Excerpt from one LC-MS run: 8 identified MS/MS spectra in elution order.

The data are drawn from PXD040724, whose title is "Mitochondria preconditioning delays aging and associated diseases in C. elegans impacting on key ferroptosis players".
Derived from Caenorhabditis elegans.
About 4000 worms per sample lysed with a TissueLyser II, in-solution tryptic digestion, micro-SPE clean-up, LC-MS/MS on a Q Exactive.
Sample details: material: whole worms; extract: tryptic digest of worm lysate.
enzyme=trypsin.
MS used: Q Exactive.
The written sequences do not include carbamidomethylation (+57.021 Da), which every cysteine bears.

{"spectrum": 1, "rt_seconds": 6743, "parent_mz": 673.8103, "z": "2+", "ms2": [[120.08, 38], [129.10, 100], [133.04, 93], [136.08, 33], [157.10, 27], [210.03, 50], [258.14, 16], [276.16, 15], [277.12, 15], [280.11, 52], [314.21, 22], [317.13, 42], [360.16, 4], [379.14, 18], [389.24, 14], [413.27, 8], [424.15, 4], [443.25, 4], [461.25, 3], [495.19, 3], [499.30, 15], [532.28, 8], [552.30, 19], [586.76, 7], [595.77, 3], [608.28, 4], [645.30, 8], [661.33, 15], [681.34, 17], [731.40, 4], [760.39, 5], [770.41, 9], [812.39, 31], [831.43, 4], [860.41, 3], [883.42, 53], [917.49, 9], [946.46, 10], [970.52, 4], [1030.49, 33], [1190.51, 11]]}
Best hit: GVCFAMEYLEK, high, 99%
Theoretical neutral mass: 1345.6046 Da; Share of listed intensity explained: 70%; Backbone bonds with an ion: 9 of 10; Protein's organism: Caenorhabditis elegans
Ion assignments: 276.16 [y2]; 389.24 [y3]; 552.30 [y4]; 681.34 [y5]; 812.39 [y6]; 883.42 [y7]; 1030.49 [y8]; 1190.51 [y9]; 595.77 [y9 2+]; 645.30 [y10 2+]; 157.10 [b2]; 317.13 [b3]; 258.14 [y2-H2O]; 586.76 [y9-H2O 2+]; 129.10 [a2]; 379.14 [int(CFA)]; 424.15 [int(MEY)]; 495.19 [int(AMEY)]; 120.08 [imm(F)]; 133.04 [imm(C(cam))]; 136.08 [imm(Y)]

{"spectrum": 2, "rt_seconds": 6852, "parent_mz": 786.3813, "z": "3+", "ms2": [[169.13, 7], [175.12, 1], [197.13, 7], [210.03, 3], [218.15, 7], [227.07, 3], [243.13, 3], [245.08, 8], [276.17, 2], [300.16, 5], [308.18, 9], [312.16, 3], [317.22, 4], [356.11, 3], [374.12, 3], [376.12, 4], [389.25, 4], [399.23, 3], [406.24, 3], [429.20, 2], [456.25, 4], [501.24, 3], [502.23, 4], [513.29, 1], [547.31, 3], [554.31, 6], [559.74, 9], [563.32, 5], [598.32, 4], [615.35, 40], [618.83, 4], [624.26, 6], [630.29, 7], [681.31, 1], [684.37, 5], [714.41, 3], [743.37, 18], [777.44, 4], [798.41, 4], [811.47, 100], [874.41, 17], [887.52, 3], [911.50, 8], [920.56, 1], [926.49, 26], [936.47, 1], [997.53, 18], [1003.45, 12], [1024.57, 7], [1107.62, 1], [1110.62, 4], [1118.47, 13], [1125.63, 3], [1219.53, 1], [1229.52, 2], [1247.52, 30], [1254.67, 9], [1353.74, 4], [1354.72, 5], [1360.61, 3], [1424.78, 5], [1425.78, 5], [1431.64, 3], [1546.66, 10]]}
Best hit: SARGEELMEDELADPVPEITR, high, 99%
Theoretical neutral mass: 2356.1217 Da; Share of listed intensity explained: 79%; Backbone bonds with an ion: 15 of 20; Protein's organism: Caenorhabditis elegans
Ion assignments: 175.12 [y1]; 276.17 [y2]; 389.25 [y3]; 615.35 [y5]; 308.18 [y5 2+]; 714.41 [y6]; 811.47 [y7]; 406.24 [y7 2+]; 926.49 [y8]; 997.53 [y9]; 1110.62 [y10]; 501.24 [b5]; 630.29 [b6]; 743.37 [b7]; 874.41 [b8]; 1003.45 [b9]; 502.23 [b9 2+]; 1118.47 [b10]; 559.74 [b10 2+]; 1247.52 [b11]; 624.26 [b11 2+]; 1360.61 [b12]; 1431.64 [b13]; 1546.66 [b14]; 598.32 [y5-NH3]; 429.20 [b8-NH3 2+]; 1229.52 [b11-H2O]; 1219.53 [a11]; 169.13 [int(PV-CO)]; 197.13 [int(PV)]; 227.07 [int(ED-H2O)]; 243.13 [int(EL)]; 245.08 [int(ED)]; 300.16 [int(LAD)]; 312.16 [int(DPV)]; 356.11 [int(EDE-H2O)]; 374.12 [int(EDE)]; 376.12 [int(MED)]

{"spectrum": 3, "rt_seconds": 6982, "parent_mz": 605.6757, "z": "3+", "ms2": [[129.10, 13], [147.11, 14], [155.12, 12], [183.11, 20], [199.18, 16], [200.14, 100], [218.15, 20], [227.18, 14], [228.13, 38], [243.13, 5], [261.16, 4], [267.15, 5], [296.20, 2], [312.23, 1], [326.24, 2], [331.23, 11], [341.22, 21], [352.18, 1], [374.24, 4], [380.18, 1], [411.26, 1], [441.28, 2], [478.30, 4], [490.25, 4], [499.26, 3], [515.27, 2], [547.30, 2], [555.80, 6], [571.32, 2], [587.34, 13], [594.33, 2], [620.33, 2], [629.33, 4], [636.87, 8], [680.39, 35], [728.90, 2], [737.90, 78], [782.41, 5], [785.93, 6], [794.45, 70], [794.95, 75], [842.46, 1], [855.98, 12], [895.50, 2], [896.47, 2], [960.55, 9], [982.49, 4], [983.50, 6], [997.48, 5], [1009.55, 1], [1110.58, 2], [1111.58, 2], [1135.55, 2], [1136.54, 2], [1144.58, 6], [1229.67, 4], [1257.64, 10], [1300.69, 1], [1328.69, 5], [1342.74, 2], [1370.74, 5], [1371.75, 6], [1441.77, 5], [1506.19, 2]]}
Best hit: NLIDSVGRPAVNTFLAK, high, 99%
Theoretical neutral mass: 1814.0050 Da; Share of listed intensity explained: 76%; Backbone bonds with an ion: 10 of 16; Protein's organism: Caenorhabditis elegans
Ion assignments: 147.11 [y1]; 218.15 [y2]; 331.23 [y3]; 478.30 [y4]; 960.55 [y9]; 587.34 [y11 2+]; 636.87 [y12 2+]; 680.39 [y13 2+]; 737.90 [y14 2+]; 794.45 [y15 2+]; 228.13 [b2]; 341.22 [b3]; 129.10 [y1-H2O]; 728.90 [y14-H2O 2+]; 785.93 [y15-NH3 2+]; 200.14 [a2]; 199.18 [int(LI-CO)]; 227.18 [int(LI)]; 261.16 [int(FL)]; 794.95 [y15 2+ M+1]

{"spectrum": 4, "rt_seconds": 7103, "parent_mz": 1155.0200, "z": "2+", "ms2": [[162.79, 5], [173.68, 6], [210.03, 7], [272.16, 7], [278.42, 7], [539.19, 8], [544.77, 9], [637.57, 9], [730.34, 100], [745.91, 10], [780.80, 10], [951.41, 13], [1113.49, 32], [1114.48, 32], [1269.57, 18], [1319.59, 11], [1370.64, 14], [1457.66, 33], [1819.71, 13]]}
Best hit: SIAFCCISTGVYGYPNDDAAK, fairly high, 90%
Theoretical neutral mass: 2308.0140 Da; Share of listed intensity explained: 59%; Backbone bonds with an ion: 6 of 20; Protein's organism: Caenorhabditis elegans
Ion assignments: 730.34 [y7]; 1113.49 [y10]; 1269.57 [y12]; 1370.64 [y13]; 1457.66 [y14]; 272.16 [b3]

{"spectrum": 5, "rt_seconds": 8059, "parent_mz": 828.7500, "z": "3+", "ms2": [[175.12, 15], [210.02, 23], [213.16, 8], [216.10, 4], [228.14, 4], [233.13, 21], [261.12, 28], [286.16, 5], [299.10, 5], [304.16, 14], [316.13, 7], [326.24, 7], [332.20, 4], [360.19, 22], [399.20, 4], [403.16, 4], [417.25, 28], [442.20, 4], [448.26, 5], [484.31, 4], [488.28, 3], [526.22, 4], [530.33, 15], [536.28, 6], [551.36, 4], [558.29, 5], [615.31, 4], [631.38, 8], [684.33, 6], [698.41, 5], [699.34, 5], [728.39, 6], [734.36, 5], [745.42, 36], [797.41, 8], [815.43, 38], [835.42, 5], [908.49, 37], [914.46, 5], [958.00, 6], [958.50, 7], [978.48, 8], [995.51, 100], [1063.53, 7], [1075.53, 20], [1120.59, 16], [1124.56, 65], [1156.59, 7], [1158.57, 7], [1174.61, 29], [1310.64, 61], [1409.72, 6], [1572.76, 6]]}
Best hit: VKQSDGSIPYVWESYNTILER, high, 99%
Theoretical neutral mass: 2483.2333 Da; Share of listed intensity explained: 80%; Backbone bonds with an ion: 15 of 20; Protein's organism: Caenorhabditis elegans
Ion assignments: 175.12 [y1]; 304.16 [y2]; 417.25 [y3]; 530.33 [y4]; 631.38 [y5]; 745.42 [y6]; 908.49 [y7]; 995.51 [y8]; 1124.56 [y9]; 1310.64 [y10]; 1409.72 [y11]; 1572.76 [y12]; 835.42 [y13 2+]; 558.29 [b5]; 615.31 [b6]; 815.43 [b8]; 1075.53 [b10]; 1174.61 [b11]; 286.16 [y2-H2O]; 728.39 [y6-NH3]; 978.48 [y8-NH3]; 684.33 [b7-H2O]; 797.41 [b8-H2O]; 1156.59 [b11-H2O]; 233.13 [int(PY-CO)]; 261.12 [int(PY)]; 316.13 [int(WE)]; 360.19 [int(PYV)]; 403.16 [int(WES)]

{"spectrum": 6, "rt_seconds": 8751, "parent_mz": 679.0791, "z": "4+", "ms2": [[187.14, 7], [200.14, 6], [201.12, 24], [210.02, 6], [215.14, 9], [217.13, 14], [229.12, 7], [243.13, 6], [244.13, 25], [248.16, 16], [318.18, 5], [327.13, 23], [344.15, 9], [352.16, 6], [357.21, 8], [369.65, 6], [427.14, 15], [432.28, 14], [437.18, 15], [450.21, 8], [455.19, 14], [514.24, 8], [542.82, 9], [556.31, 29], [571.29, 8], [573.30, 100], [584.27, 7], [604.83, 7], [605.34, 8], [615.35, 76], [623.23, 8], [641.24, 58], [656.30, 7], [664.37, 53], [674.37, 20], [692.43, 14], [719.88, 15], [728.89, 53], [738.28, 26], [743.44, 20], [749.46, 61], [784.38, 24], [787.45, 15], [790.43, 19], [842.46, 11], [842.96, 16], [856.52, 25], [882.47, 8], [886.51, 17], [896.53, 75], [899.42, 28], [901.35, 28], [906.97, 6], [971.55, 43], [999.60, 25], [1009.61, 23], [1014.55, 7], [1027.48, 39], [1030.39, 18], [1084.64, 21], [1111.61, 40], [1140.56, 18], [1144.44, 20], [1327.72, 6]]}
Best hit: CEHVDPYENLEGWLDLKPLTER, high, 99%
Theoretical neutral mass: 2712.2854 Da; Share of listed intensity explained: 40%; Backbone bonds with an ion: 13 of 21; Protein's organism: Caenorhabditis elegans
Ion assignments: 615.35 [y5]; 743.44 [y6]; 856.52 [y7]; 971.55 [y8]; 1084.64 [y9]; 542.82 [y9 2+]; 1327.72 [y11]; 664.37 [y11 2+]; 728.89 [y12 2+]; 842.46 [y14 2+]; 906.97 [y15 2+]; 427.14 [b3]; 641.24 [b5]; 738.28 [b6]; 369.65 [b6 2+]; 901.35 [b7]; 1030.39 [b8]; 1144.44 [b9]; 719.88 [y12-H2O 2+]; 623.23 [b5-H2O]; 357.21 [int(DLK)]; 842.96 [y14 2+ M+1]

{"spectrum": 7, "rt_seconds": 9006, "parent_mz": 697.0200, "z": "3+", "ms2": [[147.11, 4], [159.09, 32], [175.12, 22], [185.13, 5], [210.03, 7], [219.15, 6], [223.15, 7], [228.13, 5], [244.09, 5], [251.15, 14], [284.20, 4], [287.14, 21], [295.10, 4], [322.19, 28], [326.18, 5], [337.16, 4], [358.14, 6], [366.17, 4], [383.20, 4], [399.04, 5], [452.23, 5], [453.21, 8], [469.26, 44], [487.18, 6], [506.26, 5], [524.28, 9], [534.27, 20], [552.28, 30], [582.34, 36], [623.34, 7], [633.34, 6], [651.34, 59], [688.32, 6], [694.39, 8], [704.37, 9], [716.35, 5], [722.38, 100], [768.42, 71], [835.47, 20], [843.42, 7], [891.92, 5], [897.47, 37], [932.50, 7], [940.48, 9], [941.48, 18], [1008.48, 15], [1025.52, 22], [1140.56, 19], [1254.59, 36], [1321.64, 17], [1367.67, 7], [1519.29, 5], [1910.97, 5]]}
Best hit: HLDSVVAINDQEWLFFR, high, 99%
Theoretical neutral mass: 2088.0429 Da; Share of listed intensity explained: 84%; Backbone bonds with an ion: 15 of 16; Protein's organism: Caenorhabditis elegans
Ion assignments: 175.12 [y1]; 322.19 [y2]; 469.26 [y3]; 582.34 [y4]; 768.42 [y5]; 897.47 [y6]; 1025.52 [y7]; 1140.56 [y8]; 1254.59 [y9]; 1367.67 [y10]; 251.15 [b2]; 366.17 [b3]; 453.21 [b4]; 552.28 [b5]; 651.34 [b6]; 326.18 [b6 2+]; 722.38 [b7]; 835.47 [b8]; 1321.64 [b12]; 452.23 [y3-NH3]; 1008.48 [y7-NH3]; 534.27 [b5-H2O]; 633.34 [b6-H2O]; 704.37 [b7-H2O]; 223.15 [a2]; 524.28 [a5]; 694.39 [a7]; 185.13 [int(AI)]; 228.13 [int(IN)]; 244.09 [int(DQ)]; 284.20 [int(VAI)]; 358.14 [int(NDQ)]; 487.18 [int(NDQE)]; 159.09 [imm(W)]

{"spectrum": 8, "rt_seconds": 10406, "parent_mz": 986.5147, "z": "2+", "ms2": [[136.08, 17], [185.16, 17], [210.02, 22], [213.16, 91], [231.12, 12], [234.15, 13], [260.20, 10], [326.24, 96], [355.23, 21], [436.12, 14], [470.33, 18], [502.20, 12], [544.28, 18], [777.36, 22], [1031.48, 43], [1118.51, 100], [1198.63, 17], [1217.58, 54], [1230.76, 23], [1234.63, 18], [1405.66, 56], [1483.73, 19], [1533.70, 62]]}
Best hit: VLLLGAGMVSGPFADFYSK, high, 99%
Theoretical neutral mass: 1971.0176 Da; Share of listed intensity explained: 77%; Backbone bonds with an ion: 9 of 18; Protein's organism: Caenorhabditis elegans
Ion assignments: 234.15 [y2]; 544.28 [y4]; 1031.48 [y9]; 1118.51 [y10]; 1217.58 [y11]; 1405.66 [y13]; 1533.70 [y15]; 213.16 [b2]; 326.24 [b3]; 185.16 [a2]; 231.12 [int(MV)]; 355.23 [int(LLGA)]; 136.08 [imm(Y)]